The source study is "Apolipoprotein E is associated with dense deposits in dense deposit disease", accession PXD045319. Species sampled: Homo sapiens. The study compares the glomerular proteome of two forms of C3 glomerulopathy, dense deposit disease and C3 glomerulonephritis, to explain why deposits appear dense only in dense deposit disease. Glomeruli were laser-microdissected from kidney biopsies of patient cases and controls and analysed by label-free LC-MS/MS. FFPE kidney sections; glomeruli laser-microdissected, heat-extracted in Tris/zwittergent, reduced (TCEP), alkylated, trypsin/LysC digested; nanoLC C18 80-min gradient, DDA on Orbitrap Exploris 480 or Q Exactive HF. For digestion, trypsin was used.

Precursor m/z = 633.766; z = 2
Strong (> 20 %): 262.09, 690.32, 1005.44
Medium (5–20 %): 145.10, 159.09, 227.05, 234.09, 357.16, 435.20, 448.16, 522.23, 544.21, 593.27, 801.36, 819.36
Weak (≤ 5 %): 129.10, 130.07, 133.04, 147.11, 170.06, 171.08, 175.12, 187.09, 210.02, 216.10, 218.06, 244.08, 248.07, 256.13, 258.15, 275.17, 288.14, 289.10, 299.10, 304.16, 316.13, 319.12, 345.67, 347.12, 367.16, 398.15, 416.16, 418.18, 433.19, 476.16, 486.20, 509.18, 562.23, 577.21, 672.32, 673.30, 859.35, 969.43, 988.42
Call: TC[+57.0215]WEPASC[+57.0215]QK (prob. 99%)
Modifications: carbamidomethylation on C2 and carbamidomethylation on C8; Elemental formula: C52H79N15O18S2; Theoretical neutral mass: 1265.5169 Da; Share of listed intensity explained: 86%; Backbone bonds with an ion: 8 of 9; Measured neutral mass: 1265.517 Da
Fragment annotation: 147.11 [y1], 275.17 [y2], 435.20 [y3], 522.23 [y4], 593.27 [y5], 690.32 [y6], 345.67 [y6^2], 819.36 [y7], 1005.44 [y8], 262.09 [b2], 448.16 [b3], 577.21 [b4], 129.10 [y1-H2O], 258.15 [y2-NH3], 418.18 [y3-NH3], 288.14 [y5-H2O^2], 672.32 [y6-H2O], 673.30 [y6-NH3], 801.36 [y7-H2O], 988.42 [y8-NH3], 244.08 [b2-H2O], 234.09 [a2], 248.07 [int SC[+57.0215]], 256.13 [int PAS], 289.10 [int C[+57.0215]Q], 316.13 [int WE], 319.12 [int C[+57.0215]W-CO], 347.12 [int C[+57.0215]W], 416.16 [int PASC[+57.0215]], 476.16 [int C[+57.0215]WE], 544.21 [int PASC[+57.0215]Q], 133.04 [imm(C(cam))], 159.09 [imm(W)]